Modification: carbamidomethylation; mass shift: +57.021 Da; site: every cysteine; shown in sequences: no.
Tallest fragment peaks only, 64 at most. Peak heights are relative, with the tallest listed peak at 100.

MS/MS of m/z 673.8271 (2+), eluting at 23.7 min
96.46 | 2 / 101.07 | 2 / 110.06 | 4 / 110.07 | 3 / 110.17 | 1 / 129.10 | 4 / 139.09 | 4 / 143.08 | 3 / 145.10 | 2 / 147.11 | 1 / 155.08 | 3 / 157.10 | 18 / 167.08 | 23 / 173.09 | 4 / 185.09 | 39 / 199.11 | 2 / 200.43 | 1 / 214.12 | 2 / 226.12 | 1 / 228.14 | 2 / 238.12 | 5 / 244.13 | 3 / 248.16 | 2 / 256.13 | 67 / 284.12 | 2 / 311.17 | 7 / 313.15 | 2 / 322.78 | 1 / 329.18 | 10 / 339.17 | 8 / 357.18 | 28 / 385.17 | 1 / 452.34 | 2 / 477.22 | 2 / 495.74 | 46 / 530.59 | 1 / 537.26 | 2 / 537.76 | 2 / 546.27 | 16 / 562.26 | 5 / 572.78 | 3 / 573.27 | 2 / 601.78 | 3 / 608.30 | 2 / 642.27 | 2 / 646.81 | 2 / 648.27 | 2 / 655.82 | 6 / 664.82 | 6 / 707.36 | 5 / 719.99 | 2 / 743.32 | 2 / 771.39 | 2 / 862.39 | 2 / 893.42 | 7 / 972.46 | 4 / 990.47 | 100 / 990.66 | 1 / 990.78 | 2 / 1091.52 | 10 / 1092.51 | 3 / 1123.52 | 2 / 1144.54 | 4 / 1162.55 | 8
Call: (+42.01)-AAATPGETEQTTK
Certainty: 85%
PTMs: acetylation on the N-terminus | Share of listed intensity explained: 87% | Bond coverage: 7 of 12 | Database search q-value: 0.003 | Organism: Pristionchus pacificus | Measured neutral mass: 1345.640 Da | Order not shown by the fragments: A1-A2, G6-E7, T8-T11
Explained peaks: {"990.47": "y9", "256.13": "b3", "495.74": "y9(2+)", "185.09": "b2", "357.18": "b4", "167.08": "b2-H2O", "157.10": "a2", "546.27": "y10(2+)", "1091.52": "y10", "329.18": "a4", "1162.55": "y11", "339.17": "b4-H2O", "893.42": "y8", "664.82": "precursor-H2O(2+)", "238.12": "b3-H2O", "707.36": "y6", "129.10": "y1-H2O", "173.09": "internal AT", "972.46": "y9-H2O", "1144.54": "y11-H2O", "155.08": "internal PG", "572.78": "y11-H2O(2+)", "143.08": "internal AA", "244.13": "internal AAT", "145.10": "internal AT-CO", "608.30": "y12-H2O(2+)", "199.11": "internal TP", "573.27": "y11-NH3(2+)", "284.12": "internal PGE", "642.27": "internal PGETEQ", "248.16": "y2", "537.76": "y10-H2O(2+) iso1", "537.26": "y10-H2O(2+)", "101.07": "immonium Q", "228.14": "a3", "147.11": "y1", "226.12": "internal AAT-H2O", "385.17": "internal TPGE"}

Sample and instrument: The study's record names Caenorhabditis briggsae and Pristionchus pacificus. Conditions of this sample: material: whole animals (gravid adults); genotype: wild type; treatment: IgG control (rabbit IgG); time: adult; extract: immunoprecipitation. Digestion protease: trypsin. Instrument: Q Exactive Plus (fragmentation by HCD).